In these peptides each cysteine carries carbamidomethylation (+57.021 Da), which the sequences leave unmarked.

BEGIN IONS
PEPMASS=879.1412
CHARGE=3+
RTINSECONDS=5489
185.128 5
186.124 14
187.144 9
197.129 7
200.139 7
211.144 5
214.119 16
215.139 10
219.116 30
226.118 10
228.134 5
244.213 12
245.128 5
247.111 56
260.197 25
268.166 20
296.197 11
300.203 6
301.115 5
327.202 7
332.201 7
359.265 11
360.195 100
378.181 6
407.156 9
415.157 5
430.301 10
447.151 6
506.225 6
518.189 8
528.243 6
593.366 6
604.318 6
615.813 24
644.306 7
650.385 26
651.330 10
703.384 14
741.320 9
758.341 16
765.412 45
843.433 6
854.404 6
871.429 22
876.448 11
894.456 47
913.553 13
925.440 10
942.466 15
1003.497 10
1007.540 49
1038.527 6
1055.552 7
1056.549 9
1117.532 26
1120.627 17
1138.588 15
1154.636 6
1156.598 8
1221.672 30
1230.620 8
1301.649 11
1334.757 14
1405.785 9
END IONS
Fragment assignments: y2 (260.20) | y3 (359.27) | y4 (430.30) | y5 (593.37) | y6 (650.39) | y7 (765.41) | y8 (894.46) | y9 (1007.54) | y10 (1120.63) | y11 (1221.67) | y12 (1334.76) | y13 (1405.79) | b2 (247.11) | b3 (360.20) | b5 (604.32) | b6 (703.38) | b9 (1003.50) | b10 (1117.53) | b11 (1230.62) | b12 (1301.65) | y8-H2O (876.45) | b3-CH4SO (296.20) | a2 (219.12) | a3 (332.20) | internal-IA (185.13) | internal-VN-CO (186.12) | internal-IT-CO (187.14) | internal-IT-H2O (197.13) | internal-NI-CO (200.14) | internal-IP (211.14) | internal-VN (214.12) | internal-IT (215.14) | internal-NI (228.13) | internal-PF (245.13) | internal-NGE (301.12) | internal-N(deam)GYA (407.16) | internal-NGEN (415.16) | internal-PFVNGE (644.31)
Assignment: M(ox)VIPFVNGENIAITLLEN(deam)GYAVLK
Posterior probability: 99%
Other possibilities: none
Molecular formula: C121H195N27O36S
Precursor mass error: +1.5 ppm
Bonds covered: 18 of 23
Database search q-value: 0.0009
Species: Entamoeba histolytica

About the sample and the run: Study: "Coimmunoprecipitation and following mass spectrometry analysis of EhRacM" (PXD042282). Sample from Entamoeba histolytica HM-1:IMSS. Sample details: strain: HM-1:IMSS; material: trophozoites; genotype: empty vector (pEhEx-HA mock); treatment: DSP crosslinking; medium: BIS medium; extract: anti-HA co-immunoprecipitation eluate. Digestion: trypsin. The measurements were made on Orbitrap Fusion Lumos.